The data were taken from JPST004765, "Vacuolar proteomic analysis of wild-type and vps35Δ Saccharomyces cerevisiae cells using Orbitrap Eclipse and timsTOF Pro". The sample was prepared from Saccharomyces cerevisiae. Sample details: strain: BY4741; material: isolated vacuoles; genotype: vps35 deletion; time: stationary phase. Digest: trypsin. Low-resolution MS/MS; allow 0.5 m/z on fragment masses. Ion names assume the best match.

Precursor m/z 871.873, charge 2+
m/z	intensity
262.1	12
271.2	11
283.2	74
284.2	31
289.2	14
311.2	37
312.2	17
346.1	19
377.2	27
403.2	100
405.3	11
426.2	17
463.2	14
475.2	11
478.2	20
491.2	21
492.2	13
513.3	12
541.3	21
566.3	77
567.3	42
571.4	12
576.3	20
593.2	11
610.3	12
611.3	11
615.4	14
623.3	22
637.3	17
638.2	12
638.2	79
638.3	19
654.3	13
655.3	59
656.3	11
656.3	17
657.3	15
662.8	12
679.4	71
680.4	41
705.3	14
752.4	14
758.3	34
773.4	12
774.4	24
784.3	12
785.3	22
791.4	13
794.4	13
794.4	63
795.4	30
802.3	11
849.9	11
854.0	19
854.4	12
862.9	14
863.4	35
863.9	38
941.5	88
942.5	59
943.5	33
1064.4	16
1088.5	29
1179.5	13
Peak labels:
ion	m/z
y2 +NR	289.2
y3 +N	403.2
y4 +Y	566.3
y5 +L	679.4
y6 +D	794.4
y7 +F	941.5
y8 +F	1088.5
b2 +YF	311.2
b3 +D	426.2
b5 +ND	655.3
b6 +F	802.3
b8 +FD	1064.4
y2-H2O	271.2
b5-H2O	637.3
b5-NH3	638.2
b6-H2O	784.3
b6-NH3	785.3
a2	283.2
a6	774.4
p-H2O++	862.9
b5 isotope	656.3
y5 isotope	680.4
y6 isotope	795.4
y7 isotope	942.5
Sequence: YFDNDFFDLYNNR
Match confidence: secure, 99%
Not ruled out: n/a
Modifications: none
Elemental formula: C81H103N19O25
Intensity explained: 57%
From protein: Vacuolar transporter chaperone 3 complex subunit 3 (VTC3, Q02725)
Taxon: Saccharomyces cerevisiae
Observed mass: 1741.731 Da
Order not fixed by the main ion series: Y1-F2, N4-D5, N12-R13